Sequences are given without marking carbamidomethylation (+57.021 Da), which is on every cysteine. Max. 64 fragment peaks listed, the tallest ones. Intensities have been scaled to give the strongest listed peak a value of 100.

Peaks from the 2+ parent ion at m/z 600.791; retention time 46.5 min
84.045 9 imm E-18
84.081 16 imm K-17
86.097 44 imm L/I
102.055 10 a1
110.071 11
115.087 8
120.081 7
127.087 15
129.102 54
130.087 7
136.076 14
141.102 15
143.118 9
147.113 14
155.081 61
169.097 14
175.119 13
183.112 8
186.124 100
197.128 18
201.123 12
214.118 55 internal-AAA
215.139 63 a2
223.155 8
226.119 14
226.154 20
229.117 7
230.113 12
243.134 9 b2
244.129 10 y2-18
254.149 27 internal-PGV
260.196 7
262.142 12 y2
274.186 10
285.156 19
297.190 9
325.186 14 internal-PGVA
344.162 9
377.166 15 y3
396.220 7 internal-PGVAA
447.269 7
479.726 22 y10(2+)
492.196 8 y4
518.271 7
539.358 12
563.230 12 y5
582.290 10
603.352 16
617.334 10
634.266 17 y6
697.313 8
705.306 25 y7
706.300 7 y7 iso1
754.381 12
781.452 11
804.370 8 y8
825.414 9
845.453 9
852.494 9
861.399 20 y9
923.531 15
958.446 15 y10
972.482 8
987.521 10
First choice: ELPGVAAADDKD (very strong)
Molecular formula: C50H81N13O21
Matched intensity: 40%
Cleavages seen: 9 of 11
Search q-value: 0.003
Measured neutral mass: 1199.567 Da
Residues the ladder does not order: E1-L2, K11-D12

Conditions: Sample details: organism: human gut metagenome; material: feces. The peptides result from digestion with trypsin. Which instrument? Q Exactive HF.